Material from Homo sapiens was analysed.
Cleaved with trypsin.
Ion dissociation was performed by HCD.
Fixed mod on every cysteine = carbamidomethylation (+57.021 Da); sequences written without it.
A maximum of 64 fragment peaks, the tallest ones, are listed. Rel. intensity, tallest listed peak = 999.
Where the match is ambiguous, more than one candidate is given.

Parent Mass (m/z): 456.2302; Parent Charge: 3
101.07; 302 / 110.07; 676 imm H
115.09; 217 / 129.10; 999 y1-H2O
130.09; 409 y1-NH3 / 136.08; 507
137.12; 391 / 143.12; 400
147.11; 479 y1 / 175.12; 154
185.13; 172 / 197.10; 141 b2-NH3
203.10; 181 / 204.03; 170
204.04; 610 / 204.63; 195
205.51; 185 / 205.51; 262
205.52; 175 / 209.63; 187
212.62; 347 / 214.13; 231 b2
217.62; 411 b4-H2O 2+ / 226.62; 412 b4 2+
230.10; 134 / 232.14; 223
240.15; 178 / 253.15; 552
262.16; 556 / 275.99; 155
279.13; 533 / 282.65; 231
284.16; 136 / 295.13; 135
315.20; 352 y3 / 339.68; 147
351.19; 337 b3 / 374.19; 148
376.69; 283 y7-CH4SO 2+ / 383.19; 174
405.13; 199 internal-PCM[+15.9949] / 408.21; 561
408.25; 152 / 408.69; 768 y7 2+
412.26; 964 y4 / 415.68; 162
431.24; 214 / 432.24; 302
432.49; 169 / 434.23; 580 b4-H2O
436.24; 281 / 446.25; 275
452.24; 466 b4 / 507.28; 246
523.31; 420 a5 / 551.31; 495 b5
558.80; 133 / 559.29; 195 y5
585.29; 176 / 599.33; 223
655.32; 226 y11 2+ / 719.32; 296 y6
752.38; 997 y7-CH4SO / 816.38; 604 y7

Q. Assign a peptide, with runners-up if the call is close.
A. {"GRHTVPCM[+15.9949]PPAK": "near certain, 99%"}

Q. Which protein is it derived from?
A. Targeting protein for Xklp2 (TPX2, Q9ULW0), residues 192 to 203.

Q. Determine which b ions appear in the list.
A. b2, b3, b4 and b5.